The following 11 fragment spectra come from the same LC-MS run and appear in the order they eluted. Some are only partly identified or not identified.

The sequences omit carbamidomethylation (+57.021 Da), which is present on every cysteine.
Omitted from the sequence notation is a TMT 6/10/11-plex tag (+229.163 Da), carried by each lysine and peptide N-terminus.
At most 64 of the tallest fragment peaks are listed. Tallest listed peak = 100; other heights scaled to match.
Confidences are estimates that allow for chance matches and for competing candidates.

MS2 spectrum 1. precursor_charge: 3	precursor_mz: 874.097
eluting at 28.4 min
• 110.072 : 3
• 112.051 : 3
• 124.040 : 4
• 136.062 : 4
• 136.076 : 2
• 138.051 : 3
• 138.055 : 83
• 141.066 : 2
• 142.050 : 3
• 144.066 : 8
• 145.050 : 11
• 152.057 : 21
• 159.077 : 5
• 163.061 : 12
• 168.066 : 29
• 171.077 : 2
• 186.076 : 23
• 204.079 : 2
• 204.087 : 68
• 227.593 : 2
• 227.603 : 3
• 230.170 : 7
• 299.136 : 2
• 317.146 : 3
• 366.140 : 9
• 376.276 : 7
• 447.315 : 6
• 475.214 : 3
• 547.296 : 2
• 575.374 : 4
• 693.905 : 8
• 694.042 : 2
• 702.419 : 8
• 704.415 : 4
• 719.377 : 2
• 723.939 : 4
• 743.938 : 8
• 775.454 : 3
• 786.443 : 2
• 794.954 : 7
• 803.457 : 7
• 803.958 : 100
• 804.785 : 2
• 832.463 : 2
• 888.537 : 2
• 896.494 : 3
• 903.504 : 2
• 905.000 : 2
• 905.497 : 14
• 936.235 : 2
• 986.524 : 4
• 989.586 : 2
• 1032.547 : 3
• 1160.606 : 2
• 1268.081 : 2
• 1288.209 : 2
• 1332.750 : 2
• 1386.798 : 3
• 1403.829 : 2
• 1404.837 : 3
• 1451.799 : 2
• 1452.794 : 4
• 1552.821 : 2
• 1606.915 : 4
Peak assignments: 376.28: y1 +K, 447.32: y2 +A, 575.37: y3 +Q, 704.42: y4 +E, 775.45: y5 +A, 888.54: y6 +L, 989.59: y7 +T, 138.06: HexNAc fragment, 144.07: HexNAc fragment, 168.07: HexNAc-2H2O, 186.08: HexNAc-H2O, 204.09: HexNAc, 366.14: HexHexNAc, 702.42: Y0++, 803.96: Y1++, 905.50: Y2++, 986.52: Y3++, 1403.83: Y0, 1606.92: Y1, 230.17: whole tag, 1404.84: Y0 iso1
Peptide matches:
#1 NATLAEQAK carrying about 1216 Da of N-glycan of unsettled composition 90%

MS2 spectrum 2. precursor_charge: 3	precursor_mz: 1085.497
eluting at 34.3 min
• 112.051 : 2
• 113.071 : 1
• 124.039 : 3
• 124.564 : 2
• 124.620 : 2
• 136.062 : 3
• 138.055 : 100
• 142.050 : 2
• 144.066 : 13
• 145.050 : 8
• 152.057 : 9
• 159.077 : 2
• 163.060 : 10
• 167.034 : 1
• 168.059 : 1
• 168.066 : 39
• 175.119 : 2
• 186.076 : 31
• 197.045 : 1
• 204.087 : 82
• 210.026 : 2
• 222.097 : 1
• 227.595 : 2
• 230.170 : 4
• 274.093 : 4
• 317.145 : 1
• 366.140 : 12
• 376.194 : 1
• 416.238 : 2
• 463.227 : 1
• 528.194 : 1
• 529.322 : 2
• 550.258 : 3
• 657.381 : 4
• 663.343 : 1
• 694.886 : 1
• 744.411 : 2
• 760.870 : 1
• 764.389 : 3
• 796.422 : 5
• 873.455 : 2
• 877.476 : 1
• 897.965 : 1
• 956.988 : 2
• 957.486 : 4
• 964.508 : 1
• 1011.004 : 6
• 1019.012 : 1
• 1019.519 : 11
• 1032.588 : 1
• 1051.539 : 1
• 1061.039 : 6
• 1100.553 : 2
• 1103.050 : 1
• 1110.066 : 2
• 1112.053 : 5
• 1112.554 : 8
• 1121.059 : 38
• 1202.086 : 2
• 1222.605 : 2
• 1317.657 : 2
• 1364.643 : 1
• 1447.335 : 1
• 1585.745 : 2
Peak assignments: 175.12: y1 +R, 376.19: y3 +SN, 463.23: y4 +S, 550.26: y5 +S, 663.34: y6 +L, 764.39: y7 +T, 877.48: y8 +L, 964.51: y9 +S, 1051.54: y10 +S, 416.24: b2 +GE, 529.32: b3 +L, 657.38: b4 +Q, 744.41: b5 +S, 873.46: b6 +E, 1364.64: y13-NH3, 138.06: HexNAc fragment, 144.07: HexNAc fragment, 168.07: HexNAc-2H2O, 186.08: HexNAc-H2O, 204.09: HexNAc, 366.14: HexHexNAc, 528.19: Hex2HexNAc, 1019.52: Y0++, 1121.06: Y1++, 1222.61: Y2++, 230.17: whole tag
Peptide matches:
#1 GELQSENSSLTLSSSNR carrying about 1216 Da of N-glycan of unsettled composition 90%

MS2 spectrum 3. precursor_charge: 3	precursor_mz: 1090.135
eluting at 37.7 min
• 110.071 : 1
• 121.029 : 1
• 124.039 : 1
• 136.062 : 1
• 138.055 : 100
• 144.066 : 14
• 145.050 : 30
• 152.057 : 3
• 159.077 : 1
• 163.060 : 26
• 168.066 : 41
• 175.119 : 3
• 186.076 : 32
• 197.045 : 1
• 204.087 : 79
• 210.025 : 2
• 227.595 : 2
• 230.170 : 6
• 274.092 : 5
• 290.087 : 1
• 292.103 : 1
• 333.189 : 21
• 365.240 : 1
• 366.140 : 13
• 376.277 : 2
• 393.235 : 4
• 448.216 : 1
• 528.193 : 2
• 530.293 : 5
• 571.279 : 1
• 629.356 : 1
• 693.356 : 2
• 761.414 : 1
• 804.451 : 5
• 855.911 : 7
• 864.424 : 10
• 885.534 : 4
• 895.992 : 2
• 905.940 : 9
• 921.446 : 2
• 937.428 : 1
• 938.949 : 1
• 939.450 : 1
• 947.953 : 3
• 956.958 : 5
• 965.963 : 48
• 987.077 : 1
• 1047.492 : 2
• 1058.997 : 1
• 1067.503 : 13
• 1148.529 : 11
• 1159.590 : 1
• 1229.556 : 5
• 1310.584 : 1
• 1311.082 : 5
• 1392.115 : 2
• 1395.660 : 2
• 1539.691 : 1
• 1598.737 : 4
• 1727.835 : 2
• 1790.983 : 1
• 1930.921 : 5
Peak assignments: 175.12: y1 +R, 333.19: y3 +GT, 448.22: y4 +D, 761.41: y7 +SLL, 921.45: y8 +C, 393.24: b1 +Y, 530.29: b2 +H, 693.36: b3 +Y, 1395.66: b9, 365.24: a1, 138.06: HexNAc fragment, 144.07: HexNAc fragment, 168.07: HexNAc-2H2O, 186.08: HexNAc-H2O, 204.09: HexNAc, 366.14: HexHexNAc, 528.19: Hex2HexNAc, 864.42: Y0++, 965.96: Y1++, 1067.50: Y2++, 1148.53: Y3++, 1229.56: Y4++, 1310.58: Y5++, 1727.84: Y0, 1930.92: Y1, 159.08: int(GT), 110.07: Imm-H, 230.17: whole tag
Peptide matches:
#1 YHYNCSLLDGTR plus an N-glycan near 1541 Da; its composition is open 90%

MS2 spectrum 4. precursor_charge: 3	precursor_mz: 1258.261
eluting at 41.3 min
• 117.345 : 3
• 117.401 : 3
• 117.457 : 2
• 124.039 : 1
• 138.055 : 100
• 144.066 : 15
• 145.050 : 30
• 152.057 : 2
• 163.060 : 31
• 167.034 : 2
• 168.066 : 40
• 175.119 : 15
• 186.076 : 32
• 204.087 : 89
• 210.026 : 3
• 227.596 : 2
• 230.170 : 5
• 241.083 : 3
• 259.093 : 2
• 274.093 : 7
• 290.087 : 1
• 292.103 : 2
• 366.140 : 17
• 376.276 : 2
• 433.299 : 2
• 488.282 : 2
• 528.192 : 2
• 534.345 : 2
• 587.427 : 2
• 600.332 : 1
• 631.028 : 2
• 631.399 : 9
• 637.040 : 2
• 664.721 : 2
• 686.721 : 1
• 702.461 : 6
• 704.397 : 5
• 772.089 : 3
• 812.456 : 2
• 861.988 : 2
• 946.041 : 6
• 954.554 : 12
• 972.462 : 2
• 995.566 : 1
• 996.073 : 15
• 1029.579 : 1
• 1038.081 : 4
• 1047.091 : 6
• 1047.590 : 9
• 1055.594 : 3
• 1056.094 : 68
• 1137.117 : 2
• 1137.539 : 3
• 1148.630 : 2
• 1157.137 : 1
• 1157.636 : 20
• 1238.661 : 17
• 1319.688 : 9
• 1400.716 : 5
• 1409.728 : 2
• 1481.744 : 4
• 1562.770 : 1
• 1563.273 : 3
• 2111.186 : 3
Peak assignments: 175.12: y1 +R, 488.28: y4 +VVD, 587.43: b1 +K, 702.46: b2 +D, 812.46: y7-H2O, 138.06: HexNAc fragment, 144.07: HexNAc fragment, 168.07: HexNAc-2H2O, 186.08: HexNAc-H2O, 204.09: HexNAc, 366.14: HexHexNAc, 528.19: Hex2HexNAc, 704.40: Y1+++, 772.09: Y2+++, 954.55: Y0++, 1056.09: Y1++, 1157.64: Y2++, 1238.66: Y3++, 1319.69: Y4++, 1400.72: Y5++, 2111.19: Y1, 230.17: whole tag
Peptide matches:
#1 KDVNYTQIVVDR carrying about 1865 Da of N-glycan of unsettled composition 90%

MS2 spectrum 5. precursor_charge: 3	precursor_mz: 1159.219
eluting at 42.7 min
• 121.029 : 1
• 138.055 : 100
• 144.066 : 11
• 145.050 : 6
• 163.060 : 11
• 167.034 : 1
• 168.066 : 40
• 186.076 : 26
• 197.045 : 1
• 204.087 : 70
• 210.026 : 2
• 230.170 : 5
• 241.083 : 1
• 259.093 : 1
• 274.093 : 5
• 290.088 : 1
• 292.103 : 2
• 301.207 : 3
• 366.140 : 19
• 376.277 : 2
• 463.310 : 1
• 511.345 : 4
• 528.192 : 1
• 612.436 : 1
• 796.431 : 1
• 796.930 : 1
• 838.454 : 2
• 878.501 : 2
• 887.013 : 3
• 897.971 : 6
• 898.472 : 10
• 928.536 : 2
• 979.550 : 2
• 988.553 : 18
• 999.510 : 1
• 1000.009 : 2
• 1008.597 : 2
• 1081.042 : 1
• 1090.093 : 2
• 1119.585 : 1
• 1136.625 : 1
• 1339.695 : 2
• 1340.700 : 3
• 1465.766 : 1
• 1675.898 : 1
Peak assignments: 376.28: y1 +K, 463.31: y2 +S, 301.21: b1 +A, 511.35: b3 +PI, 1008.60: b8, 138.06: HexNAc fragment, 144.07: HexNAc fragment, 168.07: HexNAc-2H2O, 186.08: HexNAc-H2O, 204.09: HexNAc, 366.14: HexHexNAc, 528.19: Hex2HexNAc, 887.01: Y0++, 988.55: Y1++, 1090.09: Y2++, 230.17: whole tag
Peptide matches:
#1 APIPTALDTNSSK plus an N-glycan near 1703 Da; its composition is open 90%

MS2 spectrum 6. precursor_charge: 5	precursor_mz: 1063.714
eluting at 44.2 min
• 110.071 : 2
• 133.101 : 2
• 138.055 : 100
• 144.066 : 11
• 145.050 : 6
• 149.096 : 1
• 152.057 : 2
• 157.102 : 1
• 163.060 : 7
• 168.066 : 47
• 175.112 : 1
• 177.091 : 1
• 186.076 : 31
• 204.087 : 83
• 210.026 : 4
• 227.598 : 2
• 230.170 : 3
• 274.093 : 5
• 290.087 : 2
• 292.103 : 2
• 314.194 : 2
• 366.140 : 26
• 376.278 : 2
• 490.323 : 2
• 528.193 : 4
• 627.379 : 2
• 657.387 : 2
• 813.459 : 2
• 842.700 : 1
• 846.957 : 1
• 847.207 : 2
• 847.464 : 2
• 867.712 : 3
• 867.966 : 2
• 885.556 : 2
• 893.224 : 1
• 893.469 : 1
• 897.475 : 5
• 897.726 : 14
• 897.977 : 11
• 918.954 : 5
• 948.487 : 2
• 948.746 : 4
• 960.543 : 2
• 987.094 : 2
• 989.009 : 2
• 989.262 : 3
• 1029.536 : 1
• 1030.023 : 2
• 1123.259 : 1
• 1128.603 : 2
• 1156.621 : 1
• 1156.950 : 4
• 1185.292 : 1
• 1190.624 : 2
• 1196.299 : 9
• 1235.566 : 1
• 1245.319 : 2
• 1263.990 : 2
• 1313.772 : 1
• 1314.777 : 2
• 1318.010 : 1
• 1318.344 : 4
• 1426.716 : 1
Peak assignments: 376.28: y1 +K, 490.32: y2 +N, 627.38: y3 +H, 314.19: y3++, 813.46: y4 +W, 960.54: b4, 138.06: HexNAc fragment, 144.07: HexNAc fragment, 168.07: HexNAc-2H2O, 186.08: HexNAc-H2O, 204.09: HexNAc, 366.14: HexHexNAc, 528.19: Hex2HexNAc, 897.48: Y1++++, 1128.60: Y0+++, 1196.30: Y1+++, 1263.99: Y2+++, 1318.01: Y3+++, 110.07: Imm-H, 230.17: whole tag, 897.73: Y1++++ iso1, 897.98: Y1++++ iso2, 1318.34: Y3+++ iso1
Peptide matches:
#1 EKEDRPFHQAVVNDTQAFWHNK carrying about 1931 Da of N-glycan of unsettled composition 90%

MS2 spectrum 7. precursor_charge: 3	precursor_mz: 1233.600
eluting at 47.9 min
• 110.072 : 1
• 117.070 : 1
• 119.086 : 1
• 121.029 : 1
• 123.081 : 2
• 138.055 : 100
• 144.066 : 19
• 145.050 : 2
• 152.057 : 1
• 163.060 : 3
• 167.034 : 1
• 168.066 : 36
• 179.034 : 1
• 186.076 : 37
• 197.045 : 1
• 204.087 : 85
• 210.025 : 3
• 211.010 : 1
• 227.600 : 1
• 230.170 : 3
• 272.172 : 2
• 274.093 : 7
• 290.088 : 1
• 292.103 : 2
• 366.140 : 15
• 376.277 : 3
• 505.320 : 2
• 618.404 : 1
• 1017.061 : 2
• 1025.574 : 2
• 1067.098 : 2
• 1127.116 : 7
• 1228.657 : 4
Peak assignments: 376.28: y1 +K, 505.32: y2 +E, 618.40: y3 +L, 138.06: HexNAc fragment, 144.07: HexNAc fragment, 168.07: HexNAc-2H2O, 186.08: HexNAc-H2O, 204.09: HexNAc, 366.14: HexHexNAc, 1025.57: Y0++, 1127.12: Y1++, 1228.66: Y2++, 230.17: whole tag
Peptide matches:
#1 ESNSTSLTQAALLEK carrying about 1648 Da of N-glycan of unsettled composition, taking the precursor as the M+1 isotope peak 90%

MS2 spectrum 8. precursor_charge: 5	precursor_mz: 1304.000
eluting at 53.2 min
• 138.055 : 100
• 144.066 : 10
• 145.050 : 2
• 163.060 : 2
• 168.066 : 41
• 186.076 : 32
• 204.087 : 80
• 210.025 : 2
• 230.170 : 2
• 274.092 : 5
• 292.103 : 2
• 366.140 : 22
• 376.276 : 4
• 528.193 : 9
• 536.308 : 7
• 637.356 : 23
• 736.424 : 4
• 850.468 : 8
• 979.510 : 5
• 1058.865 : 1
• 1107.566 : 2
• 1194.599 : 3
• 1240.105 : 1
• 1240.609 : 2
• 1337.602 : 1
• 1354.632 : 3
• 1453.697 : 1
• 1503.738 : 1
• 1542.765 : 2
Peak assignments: none
Peptide matches: not identified

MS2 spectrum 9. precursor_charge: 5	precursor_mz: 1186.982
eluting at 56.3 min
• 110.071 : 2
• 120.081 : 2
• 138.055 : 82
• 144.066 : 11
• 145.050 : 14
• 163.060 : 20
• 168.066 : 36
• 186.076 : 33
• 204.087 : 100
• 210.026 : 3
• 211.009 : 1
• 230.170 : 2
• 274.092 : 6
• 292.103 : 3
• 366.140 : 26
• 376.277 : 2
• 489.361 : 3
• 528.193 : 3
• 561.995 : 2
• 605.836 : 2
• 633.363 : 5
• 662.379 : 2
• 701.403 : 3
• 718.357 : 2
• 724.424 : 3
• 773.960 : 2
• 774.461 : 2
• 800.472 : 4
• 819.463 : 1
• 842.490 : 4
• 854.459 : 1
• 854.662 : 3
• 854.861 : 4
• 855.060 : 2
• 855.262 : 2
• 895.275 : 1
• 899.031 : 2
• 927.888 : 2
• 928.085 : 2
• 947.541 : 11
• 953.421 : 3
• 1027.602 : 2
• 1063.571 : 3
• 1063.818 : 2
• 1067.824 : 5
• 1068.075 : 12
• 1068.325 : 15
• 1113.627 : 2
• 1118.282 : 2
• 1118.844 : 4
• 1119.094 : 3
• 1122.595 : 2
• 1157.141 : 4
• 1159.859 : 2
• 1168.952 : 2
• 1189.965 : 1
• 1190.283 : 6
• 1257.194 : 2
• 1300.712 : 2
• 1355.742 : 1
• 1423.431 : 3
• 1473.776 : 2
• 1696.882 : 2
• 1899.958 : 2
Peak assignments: none
Peptide matches: unknown

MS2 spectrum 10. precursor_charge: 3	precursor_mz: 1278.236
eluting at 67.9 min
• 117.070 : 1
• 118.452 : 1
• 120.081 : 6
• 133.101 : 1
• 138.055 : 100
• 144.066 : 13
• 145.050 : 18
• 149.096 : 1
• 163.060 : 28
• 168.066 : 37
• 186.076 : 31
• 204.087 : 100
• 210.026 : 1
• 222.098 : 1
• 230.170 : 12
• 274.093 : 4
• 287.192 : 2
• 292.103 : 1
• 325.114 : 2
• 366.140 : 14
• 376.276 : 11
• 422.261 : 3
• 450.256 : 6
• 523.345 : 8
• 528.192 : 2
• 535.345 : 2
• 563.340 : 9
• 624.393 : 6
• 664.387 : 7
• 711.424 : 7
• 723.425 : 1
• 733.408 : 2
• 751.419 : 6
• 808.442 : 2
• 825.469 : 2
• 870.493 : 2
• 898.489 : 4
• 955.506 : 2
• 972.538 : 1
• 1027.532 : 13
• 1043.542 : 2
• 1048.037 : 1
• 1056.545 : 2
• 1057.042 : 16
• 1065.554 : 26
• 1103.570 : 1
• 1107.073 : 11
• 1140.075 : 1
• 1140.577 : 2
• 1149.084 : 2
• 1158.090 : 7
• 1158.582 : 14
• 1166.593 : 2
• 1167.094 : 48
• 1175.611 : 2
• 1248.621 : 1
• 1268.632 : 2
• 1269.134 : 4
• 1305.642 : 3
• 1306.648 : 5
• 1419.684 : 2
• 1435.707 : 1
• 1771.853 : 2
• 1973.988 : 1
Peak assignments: 376.28: y1 +K, 523.35: y2 +F, 624.39: y3 +T, 711.42: y4 +S, 825.47: y5 +N, 972.54: y6 +F, 1103.57: y7 +M, 287.19: b1 +G, 450.26: b2 +Y, 563.34: b3 +L, 664.39: b4 +T, 751.42: b5 +S, 898.49: b6 +F, 1027.53: b7 +E, 1158.58: b8 +M, 1305.64: b9 +F, 1419.68: b10 +N, 808.44: y5-NH3, 955.51: y6-NH3, 733.41: b5-H2O, 422.26: a2, 535.35: a3, 723.43: a5, 870.49: a6, 138.06: HexNAc fragment, 144.07: HexNAc fragment, 168.07: HexNAc-2H2O, 186.08: HexNAc-H2O, 204.09: HexNAc, 366.14: HexHexNAc, 528.19: Hex2HexNAc, 1065.55: Y0++, 1167.09: Y1++, 1268.63: Y2++, 120.08: Imm-F, 230.17: whole tag, 1269.13: Y2++ iso1, 1306.65: b9 iso1
Peptide matches:
#1 GYLTSFEMFNSTFK, glycosylated (about 1703 Da of glycan, composition uncertain) 90%

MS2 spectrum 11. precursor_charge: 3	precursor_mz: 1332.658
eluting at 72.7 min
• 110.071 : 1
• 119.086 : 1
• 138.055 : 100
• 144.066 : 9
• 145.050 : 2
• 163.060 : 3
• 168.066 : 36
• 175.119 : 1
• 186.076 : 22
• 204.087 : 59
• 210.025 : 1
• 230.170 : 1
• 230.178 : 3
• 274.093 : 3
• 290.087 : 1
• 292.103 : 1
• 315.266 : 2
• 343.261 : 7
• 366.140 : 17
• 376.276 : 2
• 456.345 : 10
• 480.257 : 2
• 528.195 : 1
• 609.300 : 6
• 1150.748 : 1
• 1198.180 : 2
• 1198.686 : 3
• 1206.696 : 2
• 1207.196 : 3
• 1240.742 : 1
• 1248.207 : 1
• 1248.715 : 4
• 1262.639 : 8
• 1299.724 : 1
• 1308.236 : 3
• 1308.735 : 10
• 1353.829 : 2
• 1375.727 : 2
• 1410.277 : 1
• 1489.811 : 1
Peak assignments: 175.12: y1 +R, 480.26: y4 +GTF, 609.30: y5 +E, 1262.64: y12, 1375.73: y13 +L, 1150.75: b9, 138.06: HexNAc fragment, 144.07: HexNAc fragment, 168.07: HexNAc-2H2O, 186.08: HexNAc-H2O, 204.09: HexNAc, 366.14: HexHexNAc, 528.20: Hex2HexNAc, 1206.70: Y0++, 1308.24: Y1++, 230.17: whole tag, 1207.20: Y0++ iso1, 1308.74: Y1++ iso1
Peptide matches:
#1 ILPNGSLLLPATGIVDEGTFR plus an N-glycan near 1582 Da; its composition is open, taking the precursor as the M+2 isotope peak 90%

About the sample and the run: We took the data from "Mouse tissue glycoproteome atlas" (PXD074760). The sample is from Mus musculus. This study builds a tissue-resolved N-glycoproteome and proteome atlas of adult male and female C57BL/6N mice across 19 tissues to find sex-linked glycosylation differences. For each tissue, digests from five male and five female mice plus a pooled reference were TMT11plex-labelled, then analysed as HILIC-enriched glycopeptide and unenriched peptide fractions. Experimental condition: strain: C57BL/6N; material: small intestine; extract: glycopeptide enriched (ZIC-HILIC); sex: 5 male and 5 female mice plus pooled reference in one TMT set. Protease: trypsin. Instrument: Orbitrap Exploris 240 (fragmentation by HCD).